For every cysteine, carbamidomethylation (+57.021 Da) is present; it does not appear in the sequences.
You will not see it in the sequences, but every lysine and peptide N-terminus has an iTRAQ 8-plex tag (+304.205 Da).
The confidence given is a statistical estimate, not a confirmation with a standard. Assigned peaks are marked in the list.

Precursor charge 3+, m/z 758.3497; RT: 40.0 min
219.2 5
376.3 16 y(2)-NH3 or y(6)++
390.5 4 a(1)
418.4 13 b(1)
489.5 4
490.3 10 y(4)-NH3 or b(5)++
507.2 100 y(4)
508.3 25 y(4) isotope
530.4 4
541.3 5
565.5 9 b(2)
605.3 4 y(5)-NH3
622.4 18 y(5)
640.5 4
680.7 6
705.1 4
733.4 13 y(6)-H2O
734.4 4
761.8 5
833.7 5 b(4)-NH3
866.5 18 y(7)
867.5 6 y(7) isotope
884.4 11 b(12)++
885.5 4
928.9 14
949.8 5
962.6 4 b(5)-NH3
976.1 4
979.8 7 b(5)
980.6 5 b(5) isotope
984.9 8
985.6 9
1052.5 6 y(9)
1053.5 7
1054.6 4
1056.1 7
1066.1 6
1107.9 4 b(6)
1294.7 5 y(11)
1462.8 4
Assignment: IFREEQNGEDEDGGW(diox)R (confidence 85%)
PTMs: dioxidation on W15; Theoretical neutral mass: 2272.0299 Da; Bonds covered: 8 of 15; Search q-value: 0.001; Neutral mass: 2272.027 Da

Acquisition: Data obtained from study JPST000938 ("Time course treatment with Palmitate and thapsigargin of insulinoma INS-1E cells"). The analysed material came from Rattus rattus. Sample details: material: INS-1E insulinoma cells; strain: INS-1E. Digest: trypsin. Spectra were recorded on LTQ Orbitrap Velos using CID fragmentation. Fragment tolerance: 0.5 m/z.